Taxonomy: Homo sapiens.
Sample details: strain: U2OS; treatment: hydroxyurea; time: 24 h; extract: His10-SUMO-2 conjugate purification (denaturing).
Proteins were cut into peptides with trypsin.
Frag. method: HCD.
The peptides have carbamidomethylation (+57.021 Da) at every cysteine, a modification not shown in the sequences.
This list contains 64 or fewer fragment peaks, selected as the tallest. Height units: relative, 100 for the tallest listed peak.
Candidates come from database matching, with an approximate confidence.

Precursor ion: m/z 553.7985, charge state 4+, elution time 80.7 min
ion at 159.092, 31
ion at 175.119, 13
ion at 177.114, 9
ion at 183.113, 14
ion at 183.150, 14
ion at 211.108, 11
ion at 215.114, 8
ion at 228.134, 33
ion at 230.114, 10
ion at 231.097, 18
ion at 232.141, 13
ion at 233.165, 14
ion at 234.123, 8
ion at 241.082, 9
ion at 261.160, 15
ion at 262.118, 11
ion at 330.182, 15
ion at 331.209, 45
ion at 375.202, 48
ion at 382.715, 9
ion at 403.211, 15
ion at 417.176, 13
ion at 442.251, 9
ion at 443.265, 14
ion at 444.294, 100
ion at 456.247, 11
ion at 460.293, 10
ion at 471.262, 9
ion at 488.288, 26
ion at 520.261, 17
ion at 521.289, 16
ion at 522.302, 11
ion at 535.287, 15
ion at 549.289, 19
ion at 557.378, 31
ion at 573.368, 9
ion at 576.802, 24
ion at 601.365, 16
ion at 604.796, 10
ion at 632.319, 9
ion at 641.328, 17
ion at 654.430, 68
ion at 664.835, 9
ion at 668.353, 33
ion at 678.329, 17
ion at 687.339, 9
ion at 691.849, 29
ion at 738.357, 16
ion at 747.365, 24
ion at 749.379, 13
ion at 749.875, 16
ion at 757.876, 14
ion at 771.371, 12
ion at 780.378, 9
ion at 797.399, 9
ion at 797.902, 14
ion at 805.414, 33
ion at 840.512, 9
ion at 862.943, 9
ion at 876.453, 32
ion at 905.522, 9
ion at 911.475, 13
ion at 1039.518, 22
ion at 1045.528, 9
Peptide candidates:
- LNFLITQTELYAHFMSRK (confidence 90%)
Formula: C102H158N26O27S
Error: +6.3 ppm
Cleavages seen: 11 of 17
Source protein: Chromatin-remodeling ATPase INO80 (INO80, Q9ULG1)
Location: 385-402
Taxon: Homo sapiens
Residues the ladder does not order: L1-N2, I5-Q7, M15-K18
Peak annotations: 521.289 y4, 668.353 y5, 805.414 y6, 403.211 y6++, 876.453 y7, 1039.518 y8, 520.261 y8++, 576.802 y9++, 641.328 y10++, 691.849 y11++, 862.943 y14++, 228.134 b2, 375.202 b3, 488.288 b4, 632.319 y10-H2O++, 747.365 y12-NH3++, 797.399 y13-H2O++, 211.108 b2-NH3, 471.262 b4-NH3, 460.293 a4, 549.289 precursor-H2O++++, 797.902 y13-H2O++ M+1